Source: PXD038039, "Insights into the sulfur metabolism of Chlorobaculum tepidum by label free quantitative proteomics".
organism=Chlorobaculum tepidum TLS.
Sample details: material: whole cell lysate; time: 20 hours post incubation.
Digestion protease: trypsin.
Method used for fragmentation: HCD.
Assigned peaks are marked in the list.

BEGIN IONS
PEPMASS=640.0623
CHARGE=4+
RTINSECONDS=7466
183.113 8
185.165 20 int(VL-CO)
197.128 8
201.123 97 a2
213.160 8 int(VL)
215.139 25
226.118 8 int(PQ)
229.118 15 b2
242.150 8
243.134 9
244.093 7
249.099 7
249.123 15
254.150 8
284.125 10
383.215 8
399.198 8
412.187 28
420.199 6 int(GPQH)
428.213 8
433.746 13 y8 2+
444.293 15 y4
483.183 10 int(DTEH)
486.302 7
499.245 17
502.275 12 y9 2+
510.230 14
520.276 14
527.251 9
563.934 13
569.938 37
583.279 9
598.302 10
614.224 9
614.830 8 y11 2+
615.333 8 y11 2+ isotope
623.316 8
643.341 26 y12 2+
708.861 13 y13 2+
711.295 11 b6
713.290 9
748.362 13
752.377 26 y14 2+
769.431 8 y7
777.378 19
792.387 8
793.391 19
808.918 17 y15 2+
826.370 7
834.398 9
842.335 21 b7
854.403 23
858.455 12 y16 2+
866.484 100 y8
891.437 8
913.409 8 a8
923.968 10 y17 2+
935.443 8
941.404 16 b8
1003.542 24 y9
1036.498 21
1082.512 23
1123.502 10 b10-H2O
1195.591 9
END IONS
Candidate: DLDTEHMVLSMGPQHPSTHGVLR
Conf.: 99%
Calculated monoisotopic mass: 2556.2213 Da
Matched intensity: 52%
Bonds covered: 12 of 22
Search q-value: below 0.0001
Residues the ladder does not order: D1-L2, D3-H6, P13-Q14, S17-H19, G20-R23